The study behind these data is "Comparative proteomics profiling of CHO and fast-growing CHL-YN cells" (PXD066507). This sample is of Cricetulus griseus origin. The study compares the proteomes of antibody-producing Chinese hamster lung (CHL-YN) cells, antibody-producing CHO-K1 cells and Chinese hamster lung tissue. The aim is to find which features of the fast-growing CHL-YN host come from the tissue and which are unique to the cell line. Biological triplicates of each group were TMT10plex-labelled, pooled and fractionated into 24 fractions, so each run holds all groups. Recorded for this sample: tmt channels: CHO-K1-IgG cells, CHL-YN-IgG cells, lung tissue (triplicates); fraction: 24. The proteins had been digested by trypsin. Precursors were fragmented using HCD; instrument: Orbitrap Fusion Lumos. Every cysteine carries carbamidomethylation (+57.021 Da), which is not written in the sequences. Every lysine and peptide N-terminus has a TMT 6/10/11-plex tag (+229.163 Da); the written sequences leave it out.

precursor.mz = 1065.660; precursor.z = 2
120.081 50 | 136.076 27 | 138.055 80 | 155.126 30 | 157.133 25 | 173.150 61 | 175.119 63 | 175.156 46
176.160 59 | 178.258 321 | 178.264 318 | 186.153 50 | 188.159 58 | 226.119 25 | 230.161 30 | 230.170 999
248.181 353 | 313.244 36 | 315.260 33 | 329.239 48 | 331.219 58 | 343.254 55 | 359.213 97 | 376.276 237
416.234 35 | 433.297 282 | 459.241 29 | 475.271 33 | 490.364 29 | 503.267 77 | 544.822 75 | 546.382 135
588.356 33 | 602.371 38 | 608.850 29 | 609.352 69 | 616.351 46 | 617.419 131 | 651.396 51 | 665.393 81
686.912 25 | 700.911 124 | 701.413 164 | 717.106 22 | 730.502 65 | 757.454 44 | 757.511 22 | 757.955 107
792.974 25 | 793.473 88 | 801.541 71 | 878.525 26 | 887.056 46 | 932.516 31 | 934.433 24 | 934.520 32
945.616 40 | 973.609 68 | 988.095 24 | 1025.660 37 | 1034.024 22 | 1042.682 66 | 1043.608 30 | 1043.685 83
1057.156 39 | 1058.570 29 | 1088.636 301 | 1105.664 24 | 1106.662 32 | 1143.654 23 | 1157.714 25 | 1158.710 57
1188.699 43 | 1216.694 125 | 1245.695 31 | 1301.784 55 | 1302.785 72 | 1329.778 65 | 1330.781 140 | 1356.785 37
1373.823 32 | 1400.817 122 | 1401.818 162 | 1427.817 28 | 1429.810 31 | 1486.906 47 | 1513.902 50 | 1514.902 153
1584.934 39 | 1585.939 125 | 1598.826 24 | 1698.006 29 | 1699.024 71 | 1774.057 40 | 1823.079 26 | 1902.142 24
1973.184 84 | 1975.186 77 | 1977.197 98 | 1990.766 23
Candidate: EGSLKDQLALAIGK
Probability correct: 99%
Other possibilities: none close
Mods: only the fixed ones | Intensity explained: 52% | Cleavages seen: 13 of 13 | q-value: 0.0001 | Protein: Elongation factor Ts, mitochondrial (Tsfm, G3HW62) | Protein's organism: Cricetulus griseus | Precursor neutral mass: 2129.305 Da | Stretches of unproven order: none
Fragment annotation: 376.276 -> y1+, 433.297 -> y2+, 546.382 -> y3+, 617.419 -> y4+, 730.502 -> y5+, 801.541 -> y6+, 1042.682 -> y8+, 1157.714 -> y9+, 359.213 -> b1+, 416.234 -> b2+, 503.267 -> b3+, 616.351 -> b4+, 973.609 -> b5+, 1088.636 -> b6+, 1216.694 -> b7+, 608.850 -> b7++, 1329.778 -> b8+, 665.393 -> b8++, 1400.817 -> b9+, 700.911 -> b9++, 1513.902 -> b10+, 757.454 -> b10++, 1584.934 -> b11+, 792.974 -> b11++, 1025.660 -> y8-NH3+, 331.219 -> a1+, 475.271 -> a3+, 588.356 -> a4+, 945.616 -> a5+, 1188.699 -> a7+, 1301.784 -> a8+, 1057.156 -> prec-NH3++, 230.170 -> intact tag, 701.413 -> b9++ M+1, 1043.685 -> y8+ M+1, 1302.785 -> a8+ M+1, 1401.818 -> b9+ M+1